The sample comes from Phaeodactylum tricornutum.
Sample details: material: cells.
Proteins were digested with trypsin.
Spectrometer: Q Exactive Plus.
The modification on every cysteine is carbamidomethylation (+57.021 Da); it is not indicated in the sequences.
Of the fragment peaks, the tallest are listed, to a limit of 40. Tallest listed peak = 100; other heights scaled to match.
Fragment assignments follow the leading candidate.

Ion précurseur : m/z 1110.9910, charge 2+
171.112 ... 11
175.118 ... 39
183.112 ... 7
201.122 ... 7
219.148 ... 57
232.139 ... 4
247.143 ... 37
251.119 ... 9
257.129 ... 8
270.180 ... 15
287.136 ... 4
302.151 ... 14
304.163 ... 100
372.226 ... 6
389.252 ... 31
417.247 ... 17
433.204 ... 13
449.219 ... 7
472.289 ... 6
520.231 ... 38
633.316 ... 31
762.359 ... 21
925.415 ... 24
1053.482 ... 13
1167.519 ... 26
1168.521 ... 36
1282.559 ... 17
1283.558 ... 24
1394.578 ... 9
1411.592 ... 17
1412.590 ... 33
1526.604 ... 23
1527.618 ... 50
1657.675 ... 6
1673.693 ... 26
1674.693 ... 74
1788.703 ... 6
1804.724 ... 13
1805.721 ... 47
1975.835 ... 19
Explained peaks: 171.112 internal GL; 175.118 y1; 183.112 internal LS-H2O; 201.122 internal LS; 219.148 a2; 247.143 b2; 270.180 internal VGL; 287.136 y2-NH3; 302.151 internal GLM; 304.163 b3; 389.252 a4; 417.247 b4; 433.204 y3; 449.219 internal GLMF; 520.231 y4; 633.316 y5; 762.359 y6; 925.415 y7; 1053.482 y8; 1167.519 y9; 1168.521 y9+i; 1282.559 y10; 1283.558 y10+i; 1394.578 y11-NH3; 1411.592 y11; 1526.604 y12; 1673.693 y13; 1804.724 y14
Matches: {"FVGLMFDEDNQYELSEER": "99%"}
Modifications: none
Molecular formula: C97H141N23O35S
Calculated monoisotopic mass: 2219.9681 Da
Mass error: -0.3 ppm
Matched intensity: 72%
Bond coverage: 15 of 17
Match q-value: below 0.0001
Protein match: Flavodoxin-like domain-containing protein (PTTT1_LOCUS35102, A0A8J9X989)
Protein positions: 176-193
Order taken from the database: F1-V2